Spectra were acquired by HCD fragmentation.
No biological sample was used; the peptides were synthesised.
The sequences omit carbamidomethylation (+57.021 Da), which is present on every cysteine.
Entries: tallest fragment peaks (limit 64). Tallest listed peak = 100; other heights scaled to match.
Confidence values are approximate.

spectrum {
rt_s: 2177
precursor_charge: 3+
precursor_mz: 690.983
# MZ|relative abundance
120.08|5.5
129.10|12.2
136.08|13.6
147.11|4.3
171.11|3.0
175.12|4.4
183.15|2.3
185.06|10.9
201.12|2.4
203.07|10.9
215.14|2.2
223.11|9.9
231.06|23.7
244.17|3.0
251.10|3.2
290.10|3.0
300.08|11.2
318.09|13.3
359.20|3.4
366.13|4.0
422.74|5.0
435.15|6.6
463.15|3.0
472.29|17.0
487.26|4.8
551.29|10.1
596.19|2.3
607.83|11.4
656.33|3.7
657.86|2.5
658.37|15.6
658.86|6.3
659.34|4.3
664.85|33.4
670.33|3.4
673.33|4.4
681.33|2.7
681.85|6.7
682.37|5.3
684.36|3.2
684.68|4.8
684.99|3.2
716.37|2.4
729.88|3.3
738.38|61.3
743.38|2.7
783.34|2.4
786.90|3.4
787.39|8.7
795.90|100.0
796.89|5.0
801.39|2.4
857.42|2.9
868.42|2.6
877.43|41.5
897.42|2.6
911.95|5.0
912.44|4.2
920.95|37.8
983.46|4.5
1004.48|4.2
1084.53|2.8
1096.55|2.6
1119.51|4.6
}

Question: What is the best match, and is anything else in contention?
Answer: {"DDSYDFNLQETRDLPSR": "firm"}

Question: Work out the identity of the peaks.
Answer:
* 175.12 = y1
* 359.20 = y3
* 472.29 = y4
* 422.74 = y7++
* 487.26 = y8++
* 551.29 = y9++
* 607.83 = y10++
* 664.85 = y11++
* 738.38 = y12++
* 795.90 = y13++
* 877.43 = y14++
* 920.95 = y15++
* 231.06 = b2
* 318.09 = b3
* 596.19 = b5
* 729.88 = y12-NH3++
* 786.90 = y13-H2O++
* 787.39 = y13-NH3++
* 868.42 = y14-H2O++
* 912.44 = y15-NH3++
* 300.08 = b3-H2O
* 463.15 = b4-H2O
* 203.07 = a2
* 290.10 = a3
* 223.11 = int. SY-CO
* 251.10 = int. SY
* 366.13 = int. DSY
* 120.08 = imm. F
* 136.08 = imm. Y

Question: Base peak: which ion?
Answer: The peak at m/z 795.90 is assigned to y13++, which represents the last 13 residues (DFNLQETRDLPSR), charge 2+.